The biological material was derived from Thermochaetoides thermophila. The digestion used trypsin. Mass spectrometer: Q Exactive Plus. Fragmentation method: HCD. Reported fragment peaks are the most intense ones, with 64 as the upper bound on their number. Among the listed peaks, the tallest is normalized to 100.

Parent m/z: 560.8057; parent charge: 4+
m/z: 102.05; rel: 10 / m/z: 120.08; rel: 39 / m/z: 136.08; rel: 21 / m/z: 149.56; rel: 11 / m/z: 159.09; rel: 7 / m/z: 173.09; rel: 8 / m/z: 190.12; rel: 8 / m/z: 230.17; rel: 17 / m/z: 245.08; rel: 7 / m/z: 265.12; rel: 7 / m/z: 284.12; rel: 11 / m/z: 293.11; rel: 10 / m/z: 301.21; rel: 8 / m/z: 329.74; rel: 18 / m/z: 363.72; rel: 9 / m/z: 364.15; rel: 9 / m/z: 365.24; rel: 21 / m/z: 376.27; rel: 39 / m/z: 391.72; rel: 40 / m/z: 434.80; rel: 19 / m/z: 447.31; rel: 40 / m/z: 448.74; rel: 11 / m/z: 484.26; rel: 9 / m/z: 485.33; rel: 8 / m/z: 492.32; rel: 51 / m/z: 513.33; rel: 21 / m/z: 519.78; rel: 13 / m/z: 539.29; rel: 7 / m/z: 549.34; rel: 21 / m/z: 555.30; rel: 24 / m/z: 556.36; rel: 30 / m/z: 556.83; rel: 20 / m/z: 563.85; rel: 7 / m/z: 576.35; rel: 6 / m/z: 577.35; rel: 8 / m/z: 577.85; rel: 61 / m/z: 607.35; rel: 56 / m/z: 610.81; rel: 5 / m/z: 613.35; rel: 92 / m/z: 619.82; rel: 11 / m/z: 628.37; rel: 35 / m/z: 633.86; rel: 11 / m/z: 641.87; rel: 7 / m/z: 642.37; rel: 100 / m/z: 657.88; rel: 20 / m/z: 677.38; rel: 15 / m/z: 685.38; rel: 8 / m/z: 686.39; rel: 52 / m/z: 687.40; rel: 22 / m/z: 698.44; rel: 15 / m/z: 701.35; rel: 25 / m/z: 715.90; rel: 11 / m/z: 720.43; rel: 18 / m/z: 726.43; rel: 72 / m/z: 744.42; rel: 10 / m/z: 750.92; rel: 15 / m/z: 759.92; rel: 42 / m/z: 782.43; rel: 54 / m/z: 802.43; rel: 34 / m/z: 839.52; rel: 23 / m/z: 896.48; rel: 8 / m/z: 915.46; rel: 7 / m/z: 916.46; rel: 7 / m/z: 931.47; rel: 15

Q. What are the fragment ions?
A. 102.05 imm. E, 136.08 imm. Y, 230.17 intact tag, 301.21 b(1), 364.15 int YEA, 376.27 y(1), 391.72 y(5)++, 448.74 y(6)++, 484.26 y(7)++, 513.33 y(2), 519.78 y(8)++, 555.30 y(9)++, 610.81 y(10)-H2O++, 613.35 b(4), 619.82 y(10)++, 685.38 y(4), 698.44 a(5), 701.35 y(11)++, 726.43 b(5), 782.43 y(5), 839.52 b(6), 896.48 y(6)

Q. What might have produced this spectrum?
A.
#1 (+229.16)-APTNIIYEAAANPGDHK(+229.16)	secure, 99%

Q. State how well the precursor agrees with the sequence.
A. Taking 560.8073 as the calculated m/z, the error equals -2.9 ppm.

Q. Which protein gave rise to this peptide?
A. PITH domain-containing protein (CTHT_0002510, G0RZC8, Chaetomium thermophilum), residues 1180 to 1196.

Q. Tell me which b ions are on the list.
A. b1, b4, b5 and b6.

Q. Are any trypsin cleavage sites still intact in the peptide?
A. No.